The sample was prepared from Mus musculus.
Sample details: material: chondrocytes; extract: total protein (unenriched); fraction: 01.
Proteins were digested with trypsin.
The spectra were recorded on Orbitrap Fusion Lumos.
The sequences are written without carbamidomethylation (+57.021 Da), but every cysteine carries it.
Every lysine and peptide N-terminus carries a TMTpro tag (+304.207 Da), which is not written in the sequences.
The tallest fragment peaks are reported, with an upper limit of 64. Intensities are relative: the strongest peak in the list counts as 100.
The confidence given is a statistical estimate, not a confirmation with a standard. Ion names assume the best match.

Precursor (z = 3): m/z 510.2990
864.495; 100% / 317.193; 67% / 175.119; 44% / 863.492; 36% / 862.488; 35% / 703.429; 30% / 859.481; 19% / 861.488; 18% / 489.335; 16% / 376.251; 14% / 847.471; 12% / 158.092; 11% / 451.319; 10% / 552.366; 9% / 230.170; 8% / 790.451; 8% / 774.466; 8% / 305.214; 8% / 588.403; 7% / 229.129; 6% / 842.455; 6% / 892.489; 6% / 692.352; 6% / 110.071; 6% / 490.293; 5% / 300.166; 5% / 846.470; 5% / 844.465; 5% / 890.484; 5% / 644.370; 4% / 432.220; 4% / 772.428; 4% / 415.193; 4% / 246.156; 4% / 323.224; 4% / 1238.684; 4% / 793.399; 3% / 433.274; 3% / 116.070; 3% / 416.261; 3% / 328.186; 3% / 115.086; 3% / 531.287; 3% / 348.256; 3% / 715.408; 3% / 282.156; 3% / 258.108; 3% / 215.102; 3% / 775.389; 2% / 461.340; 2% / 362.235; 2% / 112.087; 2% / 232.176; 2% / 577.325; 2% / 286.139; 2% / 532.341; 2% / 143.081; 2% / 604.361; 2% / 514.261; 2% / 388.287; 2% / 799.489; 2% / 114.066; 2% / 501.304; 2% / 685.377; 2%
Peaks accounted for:
| m/z | ion |
|---|---|
| 451.319 | y1 |
| 552.366 | y2 |
| 305.214 | intact tag |
| 692.352 | b4 |
| 490.293 | b2 |
| 793.399 | b5 |
| 775.389 | b5-H2O |
| 362.235 | b1 |
| 577.325 | b3 |
Possible identities:
  GQSDTAITK, 90%
Modifications: only the fixed ones; Bonds covered: 7 of 8; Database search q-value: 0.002; Protein's organism: Mus musculus; Precursor neutral mass: 1527.875 Da
Likely also present: AIVDAAR, 2+, precursor 510.31. Ions: y1 175.119, y2 246.156, y3 317.193, y4 432.220, b2 489.335, y5 531.287, b3 588.403, y6 644.370, b4 703.429, b5 774.466